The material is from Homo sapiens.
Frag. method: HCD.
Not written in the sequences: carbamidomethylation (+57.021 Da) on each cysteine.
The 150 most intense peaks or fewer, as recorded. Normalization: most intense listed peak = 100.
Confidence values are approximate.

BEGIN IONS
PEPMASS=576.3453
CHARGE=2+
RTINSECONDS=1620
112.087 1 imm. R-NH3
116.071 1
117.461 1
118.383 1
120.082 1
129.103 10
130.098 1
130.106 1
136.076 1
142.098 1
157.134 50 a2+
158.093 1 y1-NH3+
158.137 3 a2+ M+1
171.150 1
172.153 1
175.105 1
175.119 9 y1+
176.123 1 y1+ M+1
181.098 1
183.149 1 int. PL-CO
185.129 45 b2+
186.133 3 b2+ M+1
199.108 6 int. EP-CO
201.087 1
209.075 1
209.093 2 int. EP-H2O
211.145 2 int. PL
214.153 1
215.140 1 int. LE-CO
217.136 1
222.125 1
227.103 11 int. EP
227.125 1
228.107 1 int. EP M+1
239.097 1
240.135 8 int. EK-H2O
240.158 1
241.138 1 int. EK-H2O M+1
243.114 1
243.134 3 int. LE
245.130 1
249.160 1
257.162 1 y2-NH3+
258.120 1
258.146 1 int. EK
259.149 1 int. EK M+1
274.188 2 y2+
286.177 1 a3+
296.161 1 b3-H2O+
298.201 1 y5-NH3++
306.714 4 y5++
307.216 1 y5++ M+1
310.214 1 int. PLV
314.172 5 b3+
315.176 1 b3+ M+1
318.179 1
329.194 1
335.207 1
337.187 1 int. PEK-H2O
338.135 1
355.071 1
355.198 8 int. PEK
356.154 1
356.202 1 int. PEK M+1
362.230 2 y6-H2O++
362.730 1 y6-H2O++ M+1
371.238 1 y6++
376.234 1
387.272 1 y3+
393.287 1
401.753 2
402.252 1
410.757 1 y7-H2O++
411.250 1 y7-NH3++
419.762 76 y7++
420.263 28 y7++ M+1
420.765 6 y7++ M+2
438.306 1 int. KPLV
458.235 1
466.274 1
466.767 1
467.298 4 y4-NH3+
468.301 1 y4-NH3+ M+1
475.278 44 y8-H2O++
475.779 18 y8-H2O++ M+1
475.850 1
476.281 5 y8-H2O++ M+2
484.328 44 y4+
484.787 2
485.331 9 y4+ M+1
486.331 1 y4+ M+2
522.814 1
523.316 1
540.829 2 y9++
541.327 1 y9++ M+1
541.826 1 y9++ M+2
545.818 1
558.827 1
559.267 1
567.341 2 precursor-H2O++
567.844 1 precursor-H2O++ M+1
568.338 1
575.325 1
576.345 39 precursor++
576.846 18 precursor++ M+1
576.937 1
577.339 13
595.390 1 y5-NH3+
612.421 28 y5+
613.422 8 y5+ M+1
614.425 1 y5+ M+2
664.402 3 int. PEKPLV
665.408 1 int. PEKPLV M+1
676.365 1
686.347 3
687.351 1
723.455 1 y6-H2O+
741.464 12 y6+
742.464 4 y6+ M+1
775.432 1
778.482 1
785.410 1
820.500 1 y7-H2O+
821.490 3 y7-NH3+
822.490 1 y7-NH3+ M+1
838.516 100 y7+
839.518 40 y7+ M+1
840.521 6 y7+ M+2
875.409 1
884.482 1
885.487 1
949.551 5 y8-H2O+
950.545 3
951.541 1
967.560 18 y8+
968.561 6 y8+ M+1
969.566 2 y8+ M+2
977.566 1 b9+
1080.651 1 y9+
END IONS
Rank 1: ALEPEKPLVR [99%]
Molecular formula: C52H90N14O15 | Calculated mass: 1150.6710 Da | Precursor mass error: +4.4 ppm | Share of listed intensity explained: 92% | Backbone bonds with an ion: 9 of 9 | Order taken from the database: none